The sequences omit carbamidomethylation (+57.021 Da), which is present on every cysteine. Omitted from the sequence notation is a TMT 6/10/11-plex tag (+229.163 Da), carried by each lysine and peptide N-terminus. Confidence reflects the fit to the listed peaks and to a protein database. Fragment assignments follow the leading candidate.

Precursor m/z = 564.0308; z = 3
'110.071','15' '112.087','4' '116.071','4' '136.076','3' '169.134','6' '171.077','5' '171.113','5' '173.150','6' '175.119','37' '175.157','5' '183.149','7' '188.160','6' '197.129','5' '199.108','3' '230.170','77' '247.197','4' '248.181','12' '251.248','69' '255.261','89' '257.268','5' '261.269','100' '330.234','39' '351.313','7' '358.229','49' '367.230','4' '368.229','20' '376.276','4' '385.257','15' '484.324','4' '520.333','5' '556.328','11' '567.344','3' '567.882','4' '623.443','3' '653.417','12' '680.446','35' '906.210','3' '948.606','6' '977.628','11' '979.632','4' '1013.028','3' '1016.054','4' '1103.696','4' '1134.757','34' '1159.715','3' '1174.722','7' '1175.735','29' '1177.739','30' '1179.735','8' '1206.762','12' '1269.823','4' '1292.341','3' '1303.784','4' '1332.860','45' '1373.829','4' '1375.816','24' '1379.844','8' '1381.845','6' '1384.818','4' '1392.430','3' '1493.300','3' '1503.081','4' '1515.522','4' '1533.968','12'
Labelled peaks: 230.170 (cleaved tag); 358.229 (b1); 1332.860 (y10); 330.234 (a1); 175.119 (y1); 680.446 (y6); 1134.757 (y8); 368.229 (y3-NH3); 385.257 (y3); 653.417 (b8++); 1206.762 (b7); 556.328 (b3); 484.324 (y4); 567.882 (y8++); 112.087 (R-NH3 immonium)
Proposed sequence: QPTPKPVVPIR
Reliability: 99%
Modifications: only the fixed ones; Calculated monoisotopic mass: 1689.0707 Da; Share of listed intensity explained: 41%; Bond coverage: 6 of 10; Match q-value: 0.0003; Protein's organism: Mytilus galloprovincialis; Precursor neutral mass: 1689.071 Da; Residues whose order the peaks leave open: P2-T3, P4-K5, P6-V7, P9-I10

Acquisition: The sample comes from Mytilus galloprovincialis. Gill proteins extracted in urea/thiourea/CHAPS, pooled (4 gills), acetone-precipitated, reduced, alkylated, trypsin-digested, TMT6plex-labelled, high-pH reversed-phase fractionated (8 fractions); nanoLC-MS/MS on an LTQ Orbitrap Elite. Sample conditions: run type: fraction series; material: gills; mixed conditions: control, solvent control (acetone) and TDCPP 10 µg/L at 7 and 28 days; extract: high pH reversed-phase peptide fraction; fraction: fraction 8. Cleaved with trypsin. Data were collected on LTQ Orbitrap Elite.